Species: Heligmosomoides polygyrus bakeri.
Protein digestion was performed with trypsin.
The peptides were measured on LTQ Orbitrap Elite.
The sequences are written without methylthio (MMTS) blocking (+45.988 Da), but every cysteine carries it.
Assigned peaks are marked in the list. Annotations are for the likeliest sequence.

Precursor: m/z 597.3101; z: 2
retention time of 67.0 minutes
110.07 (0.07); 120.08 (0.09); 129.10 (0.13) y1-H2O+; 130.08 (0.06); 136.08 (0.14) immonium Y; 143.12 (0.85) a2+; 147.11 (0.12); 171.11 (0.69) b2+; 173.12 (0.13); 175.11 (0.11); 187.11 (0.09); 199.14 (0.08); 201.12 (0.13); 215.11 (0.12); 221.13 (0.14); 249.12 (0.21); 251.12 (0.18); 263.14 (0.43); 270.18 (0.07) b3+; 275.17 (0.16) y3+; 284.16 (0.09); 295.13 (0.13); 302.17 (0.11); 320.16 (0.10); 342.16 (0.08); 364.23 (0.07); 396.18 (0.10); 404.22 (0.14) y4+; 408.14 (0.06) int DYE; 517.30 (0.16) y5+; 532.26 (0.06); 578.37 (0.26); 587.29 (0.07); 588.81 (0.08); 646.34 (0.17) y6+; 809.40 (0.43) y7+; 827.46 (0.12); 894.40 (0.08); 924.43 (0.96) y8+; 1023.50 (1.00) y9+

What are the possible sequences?
* AVVDYEIEGAK 0.90

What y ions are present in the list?
y3, y4, y5, y6, y7, y8 and y9.

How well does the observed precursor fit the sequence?
The calculated m/z equals 597.3061; accordingly, the error equals +6.8 ppm.

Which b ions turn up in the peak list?
b2 and b3.

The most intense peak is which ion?
The signal at m/z 1023.50 corresponds to y9+, namely the last 9 residues (VDYEIEGAK), charge 1+.